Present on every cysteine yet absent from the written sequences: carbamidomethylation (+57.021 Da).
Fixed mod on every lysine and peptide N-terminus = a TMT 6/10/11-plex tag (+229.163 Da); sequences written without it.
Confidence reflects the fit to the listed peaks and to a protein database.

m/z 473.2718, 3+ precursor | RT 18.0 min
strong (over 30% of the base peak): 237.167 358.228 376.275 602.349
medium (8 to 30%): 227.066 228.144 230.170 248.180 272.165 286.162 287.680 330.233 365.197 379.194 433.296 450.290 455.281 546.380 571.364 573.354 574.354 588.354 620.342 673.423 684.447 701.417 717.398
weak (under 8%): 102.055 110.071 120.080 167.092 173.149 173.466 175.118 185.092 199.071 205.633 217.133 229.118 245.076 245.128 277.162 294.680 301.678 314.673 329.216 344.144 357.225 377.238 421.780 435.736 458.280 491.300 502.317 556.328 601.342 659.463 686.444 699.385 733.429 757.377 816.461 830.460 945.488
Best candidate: QPFVEDPK
How sure: 99%
Mods: only the fixed ones
Calculated monoisotopic mass: 1416.8019 Da
Intensity explained: 61%
Bonds covered: 7 of 7
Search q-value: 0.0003
Protein's organism: Chaetomium thermophilum
Neutral mass: 1416.794 Da
Annotation: imm E at 102.055, imm F at 120.080, internal PF-CO at 217.133, internal ED-H2O at 227.066, internal VE at 229.118, cleaved tag at 230.170, y(2) 2+ at 237.167, internal ED at 245.076, internal PF at 245.128, y(3) 2+ at 294.680, a(1) at 330.233, internal VED at 344.144, b(1) at 358.228, y(1) at 376.275, b(2) at 455.281, a(3) at 574.354, y(3) at 588.354, b(3) at 602.349, a(4) at 673.423, y(4)-H2O at 699.385, b(4) at 701.417, y(4) at 717.398, y(5) at 816.461, b(5) at 830.460, b(6) at 945.488

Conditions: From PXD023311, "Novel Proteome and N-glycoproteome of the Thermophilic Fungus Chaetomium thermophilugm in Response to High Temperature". Organism of origin: Thermochaetoides thermophila. The sample: strain: CGMCC 3.17990; material: mycelium; medium: CCM medium; time: 3 days growth; temperature: 30, 50 and 55 °C mixed in one TMT set; fraction: 12. The protease used was trypsin. Instrument and fragmentation method: Q Exactive Plus, HCD.